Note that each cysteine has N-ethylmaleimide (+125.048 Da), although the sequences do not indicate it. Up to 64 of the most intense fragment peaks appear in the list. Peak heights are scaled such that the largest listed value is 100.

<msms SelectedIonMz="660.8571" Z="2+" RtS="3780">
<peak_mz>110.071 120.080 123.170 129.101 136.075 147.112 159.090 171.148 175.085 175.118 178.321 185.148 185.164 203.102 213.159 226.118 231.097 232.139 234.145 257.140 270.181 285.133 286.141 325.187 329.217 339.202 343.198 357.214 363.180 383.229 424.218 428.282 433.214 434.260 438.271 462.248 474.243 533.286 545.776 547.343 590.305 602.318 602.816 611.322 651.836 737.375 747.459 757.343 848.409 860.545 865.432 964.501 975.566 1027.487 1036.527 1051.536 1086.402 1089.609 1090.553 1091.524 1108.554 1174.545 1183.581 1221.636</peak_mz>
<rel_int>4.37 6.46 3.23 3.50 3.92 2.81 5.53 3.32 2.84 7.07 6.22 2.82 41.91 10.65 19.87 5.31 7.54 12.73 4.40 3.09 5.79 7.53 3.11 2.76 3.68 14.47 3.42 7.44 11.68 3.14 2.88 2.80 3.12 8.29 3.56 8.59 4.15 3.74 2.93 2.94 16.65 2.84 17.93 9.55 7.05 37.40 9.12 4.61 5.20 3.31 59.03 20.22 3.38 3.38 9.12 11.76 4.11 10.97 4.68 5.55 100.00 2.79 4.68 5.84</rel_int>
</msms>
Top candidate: VLGSVQFQVMGR
Posterior probability: 99%
Elemental formula: C58H97N17O16S
Calculated monoisotopic mass: 1319.7020 Da
Explained intensity: 69%
Bonds covered: 11 of 11
Neutral mass: 1319.700 Da
Residues the ladder does not order: none
Fragment ions:
120.080 Imm-F
175.118 y1
185.164 a2
213.159 b2
232.139 y2
270.181 b3
329.217 a4
339.202 b4-H2O
357.214 b4
363.180 y3
438.271 b5-H2O
462.248 y4
474.243 y8-NH3++
545.776 y10-H2O++
590.305 y5
602.318 y11-H2O++
611.322 y11++
737.375 y6
848.409 y7-NH3
865.432 y7
964.501 y8
1051.536 y9
1090.553 y10-H2O
1091.524 y10-NH3
1108.554 y10
1221.636 y11

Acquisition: Species in the dataset: Yarrowia lipolytica and Rhodotorula toruloides. Cryomilled cells lysed in SDS, reduced, NEM-alkylated, methanol-chloroform precipitated, UPS2 spiked, LysC/trypsin digested, medium-pH reverse-phase fractionated into 24 fractions; label-free DDA on nLC-1200 with Orbitrap Fusion Lumos, 90-min gradient. Sample conditions: strain: IFO0880; material: cells; method: label-free data-dependent acquisition, Orbitrap Fusion Lumos. Enzyme used for proteolysis: trypsin. Fragmentation was carried out by HCD.